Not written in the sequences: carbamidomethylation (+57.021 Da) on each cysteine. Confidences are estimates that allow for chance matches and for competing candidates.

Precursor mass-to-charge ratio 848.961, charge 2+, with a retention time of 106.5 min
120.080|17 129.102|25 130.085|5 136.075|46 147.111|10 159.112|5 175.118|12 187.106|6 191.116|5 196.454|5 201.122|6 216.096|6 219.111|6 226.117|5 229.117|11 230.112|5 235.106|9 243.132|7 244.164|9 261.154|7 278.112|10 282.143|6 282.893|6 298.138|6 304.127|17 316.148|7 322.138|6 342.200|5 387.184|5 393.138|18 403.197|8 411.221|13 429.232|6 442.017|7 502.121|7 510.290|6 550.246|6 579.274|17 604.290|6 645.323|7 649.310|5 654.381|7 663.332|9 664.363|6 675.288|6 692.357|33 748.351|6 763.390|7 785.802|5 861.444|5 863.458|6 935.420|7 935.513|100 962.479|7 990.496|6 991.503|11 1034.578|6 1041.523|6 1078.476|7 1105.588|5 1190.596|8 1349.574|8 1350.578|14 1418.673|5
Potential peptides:
- YASVELVPPSPAEIPK 99%
Modified residues: none
Elemental formula: C79H125N17O24
Intensity explained: 51%
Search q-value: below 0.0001
Taxon: Sparus aurata
Order not fixed by the main ion series: Y1-A2, V4-E5, P8-S10, P11-I14
Fragment matches: 147.111 [y(1)]; 244.164 [y(2)]; 654.381 [y(6)]; 935.513 [y(9)]; 1034.578 [y(10)]; 235.106 [b(2)]; 322.138 [b(3)]; 550.246 [b(5)]; 663.332 [b(6)]; 129.102 [y(1)-H2O]; 130.085 [y(1)-NH3]; 411.221 [y(8)-NH3++]; 304.127 [b(3)-H2O]; 403.197 [b(4)-H2O]; 645.323 [b(6)-H2O]; 282.143 [int PPS]; 298.138 [int PAE]; 316.148 [int SVE]; 342.200 [int VEL]; 387.184 [int ASVE]; 429.232 [int SVEL]; 579.274 [int PPSPAE]; 136.075 [imm. Y]

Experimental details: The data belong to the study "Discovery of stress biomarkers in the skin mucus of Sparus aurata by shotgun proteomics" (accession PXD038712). Sample species: Sparus aurata. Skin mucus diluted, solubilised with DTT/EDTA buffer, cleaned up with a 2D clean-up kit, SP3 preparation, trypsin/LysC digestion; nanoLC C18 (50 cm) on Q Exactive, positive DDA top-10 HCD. Experimental condition: material: skin mucus; treatment: hypoxia. Peptides were produced with trypsin as the protease. These spectra were measured on Q Exactive.